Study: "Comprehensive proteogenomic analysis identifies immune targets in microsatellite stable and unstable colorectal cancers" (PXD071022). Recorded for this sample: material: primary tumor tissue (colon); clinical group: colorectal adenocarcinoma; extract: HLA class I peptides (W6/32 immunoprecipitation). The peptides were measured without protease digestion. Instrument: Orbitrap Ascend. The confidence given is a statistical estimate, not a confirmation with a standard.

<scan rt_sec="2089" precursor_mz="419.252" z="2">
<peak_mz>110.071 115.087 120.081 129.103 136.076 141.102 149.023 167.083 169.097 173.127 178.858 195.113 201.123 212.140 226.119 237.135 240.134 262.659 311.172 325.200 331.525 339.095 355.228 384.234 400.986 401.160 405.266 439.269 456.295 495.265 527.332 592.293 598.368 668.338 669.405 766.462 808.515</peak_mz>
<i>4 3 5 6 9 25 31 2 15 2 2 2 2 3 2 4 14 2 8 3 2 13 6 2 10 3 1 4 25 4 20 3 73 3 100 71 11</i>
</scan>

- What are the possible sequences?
  1. APAAAPRAL - 99%

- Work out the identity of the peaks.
  * 141.102 = a2
* 169.097 = b2
* 212.140 = a3
* 240.134 = b3
* 311.172 = b4
* 325.200 = internal APR
* 439.269 = y4-NH3
* 456.295 = y4
* 527.332 = y5
* 598.368 = y6
* 669.405 = y7
* 766.462 = y8

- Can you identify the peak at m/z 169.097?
  The ion observed at m/z 169.097 is b2. It represents the first 2 residues (AP), charge 1+.

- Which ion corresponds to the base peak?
  The signal at m/z 669.405 is annotated y7: the last 7 residues (AAAPRAL), charge 1+.

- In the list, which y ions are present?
  y4, y5, y6, y7 and y8.